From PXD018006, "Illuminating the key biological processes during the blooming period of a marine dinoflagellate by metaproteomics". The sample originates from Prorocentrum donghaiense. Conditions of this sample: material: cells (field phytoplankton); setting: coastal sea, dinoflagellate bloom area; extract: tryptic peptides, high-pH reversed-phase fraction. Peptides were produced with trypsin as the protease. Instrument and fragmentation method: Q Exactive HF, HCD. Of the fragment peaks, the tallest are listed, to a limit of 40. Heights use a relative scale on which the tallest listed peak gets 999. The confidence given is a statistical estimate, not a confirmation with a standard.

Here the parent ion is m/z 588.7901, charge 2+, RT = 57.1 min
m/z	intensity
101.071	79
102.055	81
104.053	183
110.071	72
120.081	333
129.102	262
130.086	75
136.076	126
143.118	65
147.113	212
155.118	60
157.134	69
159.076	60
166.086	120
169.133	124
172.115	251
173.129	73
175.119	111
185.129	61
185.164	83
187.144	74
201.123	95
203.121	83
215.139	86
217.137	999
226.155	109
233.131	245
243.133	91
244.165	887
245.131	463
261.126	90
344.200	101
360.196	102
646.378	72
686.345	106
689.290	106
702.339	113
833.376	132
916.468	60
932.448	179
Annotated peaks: imm. Q 101.071, imm. M 104.053, y(1)-H2O 129.102, y(1)-NH3 130.086, y(1) 147.113, a(2) 217.137, y(2)-H2O 226.155, y(2) 244.165, b(2) 245.131, b(3) 344.200, internal IVM(ox) 360.196, y(7) 686.345, y(8) 833.376, y(9) 932.448
Plausible peptides:
1) MIVM(ox)GAQADPK: high, 99%
Mass error: -1.9 ppm; Explained intensity: 58%; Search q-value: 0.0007; Neutral mass: 1175.566 Da; Residues the ladder does not order: M1-I2, G5-D9